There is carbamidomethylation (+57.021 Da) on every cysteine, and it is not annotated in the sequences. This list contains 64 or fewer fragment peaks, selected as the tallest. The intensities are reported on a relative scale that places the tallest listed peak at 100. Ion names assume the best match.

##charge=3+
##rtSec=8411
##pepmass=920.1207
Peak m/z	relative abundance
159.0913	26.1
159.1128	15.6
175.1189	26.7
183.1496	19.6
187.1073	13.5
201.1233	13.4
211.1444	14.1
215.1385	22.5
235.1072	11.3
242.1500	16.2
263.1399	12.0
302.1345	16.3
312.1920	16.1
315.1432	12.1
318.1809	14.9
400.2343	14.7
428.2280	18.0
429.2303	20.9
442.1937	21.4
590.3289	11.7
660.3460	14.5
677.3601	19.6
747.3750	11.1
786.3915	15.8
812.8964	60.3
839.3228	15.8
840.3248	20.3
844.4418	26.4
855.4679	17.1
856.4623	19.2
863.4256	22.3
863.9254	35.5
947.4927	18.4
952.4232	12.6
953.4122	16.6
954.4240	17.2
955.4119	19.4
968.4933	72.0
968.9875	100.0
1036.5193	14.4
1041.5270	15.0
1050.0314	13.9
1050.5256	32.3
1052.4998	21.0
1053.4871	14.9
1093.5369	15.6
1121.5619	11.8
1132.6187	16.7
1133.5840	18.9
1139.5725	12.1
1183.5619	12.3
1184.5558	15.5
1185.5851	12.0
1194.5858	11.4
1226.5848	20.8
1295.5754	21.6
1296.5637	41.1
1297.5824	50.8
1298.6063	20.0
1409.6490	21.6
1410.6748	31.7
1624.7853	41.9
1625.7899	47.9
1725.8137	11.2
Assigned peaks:
mz,ion
159.09,W immonium
159.11,a2
175.12,y1
187.11,b2
302.13,b3
312.19,internal PIT
442.19,b5-18
660.35,y5
812.90,y14(2+)
863.43,y15(2+)
863.93,y15(2+)+i
968.49,y17(2+)
968.99,y17(2+)+i
1041.53,y8
1050.03,y18(2+)
1050.53,y18(2+)+i
1093.54,y19(2+)
1624.79,y14
1625.79,y14+i
Candidate: SVDASISYPITPQSEAAHMLGELWR (probable)
Mods: none
Elemental formula: C122H188N32O39S
Intensity explained: 43%
Bond coverage: 10 of 24
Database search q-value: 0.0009
Protein match: Ferredoxin oxidoreductase alpha subunit (forA1, O67254)
Protein positions: 50-74
Protein's organism: Aquifex aeolicus
Residues the ladder does not order: S1-V2, A4-I6, P9-I10, P12-A17, H18-L20, G21-W24

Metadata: The sample derives from Aquifex aeolicus. The proteins had been digested by trypsin. Tandem mass spectra were obtained on Q Exactive by means of HCD fragmentation.